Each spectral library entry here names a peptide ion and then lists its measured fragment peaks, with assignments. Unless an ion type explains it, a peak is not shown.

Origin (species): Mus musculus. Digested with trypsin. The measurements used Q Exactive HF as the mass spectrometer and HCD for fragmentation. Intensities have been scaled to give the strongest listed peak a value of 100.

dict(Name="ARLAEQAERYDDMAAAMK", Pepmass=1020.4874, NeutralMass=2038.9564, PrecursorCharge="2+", mz_values=np.array([1499.66,1418.67,1401.64,1303.64,1286.61,1171.54,1011.98,1011.48,947.44,881.91,869.45,852.35,846.39,810.88,775.36,737.33,709.84,701.33,652.32,622.31,541.31,420.23,349.19,278.15,228.14,211.12,147.11,129.10]), intensity_values=np.array([6,19,5,24,2,8,100,53,21,16,12,2,9,6,2,31,48,4,17,37,9,4,4,2,4,6,2,3]), annotation=["y13","b12","b12-17","b11","b11-17","y10","parent-17^2+","parent-18^2+","b17^2+","b16^2+","b8","y8","b15^2+","b14^2+","b13^2+","y7","b12^2+","b12-17^2+","b11^2+","y6","b5","y4","y3","y2","b2","b2-17","y1","y1-18"])
Conf.: confident

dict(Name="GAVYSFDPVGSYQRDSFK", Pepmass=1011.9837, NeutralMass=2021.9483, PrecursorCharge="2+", mz_values=np.array([1795.84,1643.76,1642.76,1632.77,1545.73,1398.67,1381.65,1283.64,1266.62,1265.63,1186.59,1087.52,1030.50,1003.48,1002.98,947.95,943.47,936.45,898.42,816.89,780.40,773.37,740.33,722.32,699.84,652.34,642.32,625.30,607.29,513.20,478.23,450.24,391.20,381.21,379.16,363.20,350.13,294.18,263.14,251.10,235.14,228.13,147.11,136.08,130.09,129.10,120.08]), intensity_values=np.array([5,4,4,13,10,19,3,100,7,6,5,22,5,7,5,5,6,3,17,11,3,6,9,4,5,5,28,3,3,18,9,5,9,10,3,8,4,5,3,9,3,40,7,16,4,4,3]), annotation=["y15","b15 isotope","b15","y14","y13","y12","y12-17","y11","y11-17","y11-18","y10","y9","y8","parent-17^2+","parent-18^2+","y16^2+","y7","b9","y15^2+","y14^2+","y6","y13^2+","b7","b7-18","y12^2+","y5","y11^2+","b6","b6-18","int(YSFD)","b5","a5","b4","y3","int(SYQ)","y3-18","int(SFD)","y2","int(VY)","int(YS)","int(VY-28)","b3","y1","immonium Y","y1-17","y1-18","immonium F"])
Conf.: confident